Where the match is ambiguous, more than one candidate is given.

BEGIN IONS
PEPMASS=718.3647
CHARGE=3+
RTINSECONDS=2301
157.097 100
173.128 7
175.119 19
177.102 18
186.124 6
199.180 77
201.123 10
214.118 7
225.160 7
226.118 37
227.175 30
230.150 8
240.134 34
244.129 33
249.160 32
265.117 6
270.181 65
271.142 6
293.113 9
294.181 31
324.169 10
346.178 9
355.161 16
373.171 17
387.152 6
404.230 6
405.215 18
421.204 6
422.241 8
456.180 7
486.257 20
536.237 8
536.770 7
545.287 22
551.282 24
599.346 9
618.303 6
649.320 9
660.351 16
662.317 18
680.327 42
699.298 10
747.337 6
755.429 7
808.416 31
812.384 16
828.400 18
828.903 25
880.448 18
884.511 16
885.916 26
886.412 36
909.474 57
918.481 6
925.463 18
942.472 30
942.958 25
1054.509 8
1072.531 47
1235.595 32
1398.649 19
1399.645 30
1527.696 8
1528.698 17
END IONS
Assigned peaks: y2+ +FK at 294.181 | y3+ +Q at 422.241 | y4+ +E at 551.282 | y5+ +E at 680.327 | y6+ +K at 808.416 | y7+ +T at 909.474 | y8+ +Y at 1072.531 | y8++ at 536.770 | y9+ +Y at 1235.595 | y9++ at 618.303 | y10+ +Y at 1398.649 | y11+ +E at 1527.696 | y12++ +K at 828.400 | y13++ +D at 885.916 | b1+ +(+43.01)-I at 157.097 | b2+ +I at 270.181 | b6+ at 755.429 | b7+ +Y at 918.481 | y3-H2O+ at 404.230 | y3-NH3+ at 405.215 | y5-H2O+ at 662.317 | y8-H2O+ at 1054.509 | internal II-CO at 199.180 | internal II at 227.175 | internal TK at 230.150 | internal DK at 244.129 | internal YT at 265.117 | internal EY at 293.113 | internal DKE-H2O at 355.161 | internal DKE at 373.171 | internal EEQ at 387.152 | internal EYY at 456.180 | internal IDKE at 486.257 | internal DKEY at 536.237 | y12++ 13C at 828.903 | y13++ 13C at 886.412 | y10+ 13C at 1399.645
Best match: (+43.01)-IIIDKEYYYTKEEQFK (near certain, 99%)
Elemental formula: C101H149N21O31 | Cleavages seen: 14 of 15 | Order not fixed by the main ion series: F15-K16

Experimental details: Species of origin: Homo sapiens. Sample conditions: material: lung tissue; clinical group: adjacent non-tumor lung; method: label-free LC-MS/MS, Q Exactive, basic reversed-phase fractionation; fraction: bRPLC fraction 04. Digested with trypsin. Fragmentation | HCD.